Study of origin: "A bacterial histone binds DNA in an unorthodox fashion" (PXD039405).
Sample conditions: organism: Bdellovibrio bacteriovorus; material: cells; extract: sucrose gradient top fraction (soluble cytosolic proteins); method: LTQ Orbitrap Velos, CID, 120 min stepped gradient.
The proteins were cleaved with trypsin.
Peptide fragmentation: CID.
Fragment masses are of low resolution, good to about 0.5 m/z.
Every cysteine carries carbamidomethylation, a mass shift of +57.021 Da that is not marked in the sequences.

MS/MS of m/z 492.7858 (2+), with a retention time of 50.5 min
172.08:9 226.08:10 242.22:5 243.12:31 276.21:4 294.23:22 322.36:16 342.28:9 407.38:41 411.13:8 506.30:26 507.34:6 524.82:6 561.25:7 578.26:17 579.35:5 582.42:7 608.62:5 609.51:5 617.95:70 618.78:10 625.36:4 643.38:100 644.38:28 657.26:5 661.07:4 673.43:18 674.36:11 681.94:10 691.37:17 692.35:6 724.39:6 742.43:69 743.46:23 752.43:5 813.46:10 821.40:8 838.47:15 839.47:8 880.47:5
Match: NGAVHVIFK
Confidence: almost certain, 99%
Calculated mass: 983.5553 Da
Explained intensity: 77%
Backbone bonds with an ion: 7 of 8
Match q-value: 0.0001
Protein: histidine kinase (B9G79_15510, A0A1Z3NBM1)
Measured neutral mass: 983.557 Da
Peak annotations:
  643.38 y5
  742.43 y6
  407.38 y3 or y7^2
  243.12 b3
  644.38 y5 M+1
  506.30 y4
  743.46 y6 M+1
  294.23 y2
  673.43 b7-H2O
  691.37 b7
  578.26 b6
  322.36 y5^2
  838.47 b8
  813.46 y7
  226.08 b3-NH3
  172.08 b2
  342.28 b4
  839.47 b8 M+1
  821.40 b8-NH3
  561.25 b6-NH3
  724.39 y6-H2O
  692.35 b7 M+1
  507.34 y4 M+1
  579.35 b6 M+1
  276.21 y2-H2O
  625.36 y5-H2O